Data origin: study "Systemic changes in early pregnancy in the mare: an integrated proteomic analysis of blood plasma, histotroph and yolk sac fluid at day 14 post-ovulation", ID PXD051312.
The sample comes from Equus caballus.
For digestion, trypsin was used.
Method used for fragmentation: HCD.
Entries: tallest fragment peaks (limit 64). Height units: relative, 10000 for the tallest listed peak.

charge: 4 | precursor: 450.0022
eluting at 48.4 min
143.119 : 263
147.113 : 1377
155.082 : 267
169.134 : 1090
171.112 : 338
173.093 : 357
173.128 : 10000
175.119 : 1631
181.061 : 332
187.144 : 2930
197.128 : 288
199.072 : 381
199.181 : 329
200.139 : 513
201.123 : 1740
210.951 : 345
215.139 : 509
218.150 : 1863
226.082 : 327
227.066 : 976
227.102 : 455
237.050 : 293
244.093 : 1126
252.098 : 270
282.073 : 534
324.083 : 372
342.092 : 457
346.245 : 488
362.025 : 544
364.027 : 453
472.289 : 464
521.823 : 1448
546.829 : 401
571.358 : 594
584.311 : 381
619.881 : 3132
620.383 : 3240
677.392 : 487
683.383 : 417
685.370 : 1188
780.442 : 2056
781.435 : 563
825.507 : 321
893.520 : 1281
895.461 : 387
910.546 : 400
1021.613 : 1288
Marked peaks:
y1 +K 147.11
y2 +A 218.15
y3 +K 346.25
y8++ 472.29
y9++ +V 521.82
y10++ +V 571.36
y11++ +P 619.88
y12++ +D 677.39
b2 +SL 201.12
y2-H2O 200.14
a2 173.13
PV-CO internal 169.13
PV internal 197.13
DQ internal 244.09
y11++ isotope 620.38
Sequence: SLDQDPVVRAQEIKAK
Match probability: 99%
Chemical formula: C77H133N23O26 | Monoisotopic mass: 1795.9792 Da | Mass error: +0.3 ppm | Matched intensity: 57% | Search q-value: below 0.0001 | Measured neutral mass: 1795.980 Da | Order not shown by the fragments: S1-L2, D3-Q4, R9-I13